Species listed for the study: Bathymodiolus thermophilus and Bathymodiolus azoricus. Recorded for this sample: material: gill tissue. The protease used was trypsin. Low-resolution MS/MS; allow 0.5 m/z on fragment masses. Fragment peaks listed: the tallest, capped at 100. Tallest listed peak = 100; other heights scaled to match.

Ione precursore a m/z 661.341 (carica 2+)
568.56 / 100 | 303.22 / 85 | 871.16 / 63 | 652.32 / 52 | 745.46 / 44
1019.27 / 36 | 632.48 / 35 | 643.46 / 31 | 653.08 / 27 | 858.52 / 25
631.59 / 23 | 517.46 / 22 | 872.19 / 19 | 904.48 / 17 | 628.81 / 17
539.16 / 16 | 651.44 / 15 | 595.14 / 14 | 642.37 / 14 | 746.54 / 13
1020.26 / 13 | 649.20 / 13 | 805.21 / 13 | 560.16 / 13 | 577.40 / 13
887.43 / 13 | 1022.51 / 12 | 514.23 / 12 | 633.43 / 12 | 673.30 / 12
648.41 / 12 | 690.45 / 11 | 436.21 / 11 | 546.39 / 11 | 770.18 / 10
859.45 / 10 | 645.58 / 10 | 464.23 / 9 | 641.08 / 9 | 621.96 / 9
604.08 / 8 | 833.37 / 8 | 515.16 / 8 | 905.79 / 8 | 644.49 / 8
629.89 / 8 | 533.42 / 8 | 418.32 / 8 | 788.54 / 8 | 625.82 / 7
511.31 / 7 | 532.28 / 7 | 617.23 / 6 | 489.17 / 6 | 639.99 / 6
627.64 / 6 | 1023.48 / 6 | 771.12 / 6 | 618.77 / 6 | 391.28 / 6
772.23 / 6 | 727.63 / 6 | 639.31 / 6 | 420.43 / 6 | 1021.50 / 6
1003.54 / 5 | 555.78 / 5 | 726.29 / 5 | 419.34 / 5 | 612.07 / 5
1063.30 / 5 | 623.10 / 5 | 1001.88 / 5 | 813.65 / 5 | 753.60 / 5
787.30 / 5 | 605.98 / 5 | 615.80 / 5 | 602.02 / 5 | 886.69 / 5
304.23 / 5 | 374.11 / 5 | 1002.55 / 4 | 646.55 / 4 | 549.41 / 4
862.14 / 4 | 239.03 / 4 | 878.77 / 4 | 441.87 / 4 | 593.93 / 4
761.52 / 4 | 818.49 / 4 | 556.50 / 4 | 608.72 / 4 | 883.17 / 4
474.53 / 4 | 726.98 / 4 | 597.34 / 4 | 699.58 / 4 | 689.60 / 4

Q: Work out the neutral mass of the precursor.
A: 1320.667 Da, the result of (m/z minus 1.00728) times 2.

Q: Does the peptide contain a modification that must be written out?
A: None to report.

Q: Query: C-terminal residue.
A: It is arginine (R).

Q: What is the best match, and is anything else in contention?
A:
* ADNYLLDVDKR, probability 99%

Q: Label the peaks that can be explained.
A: {"y_2": 303.22, "y_3": 418.32, "a_4": 436.21, "b_4": 464.23, "y_4": 517.46, "y_9^2": 568.56, "b_5": 577.40, "y_5": 632.48, "y_5 iso1": 633.43, "precursor-H2O^2": 652.32, "b_6-NH3": 673.30, "b_6": 690.45, "y_6": 745.46, "y_6 iso1": 746.54, "b_7-H2O": 787.30, "b_7": 805.21, "y_7": 858.52, "y_7 iso1": 859.45, "b_8-NH3": 887.43, "b_8": 904.48, "b_9-NH3": 1002.55, "y_8-H2O": 1003.54, "b_9": 1019.27, "b_9 iso1": 1020.26}

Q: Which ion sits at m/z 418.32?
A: Ion y_3 is the peak at m/z 418.32: the last 3 residues (DKR), charge 1+.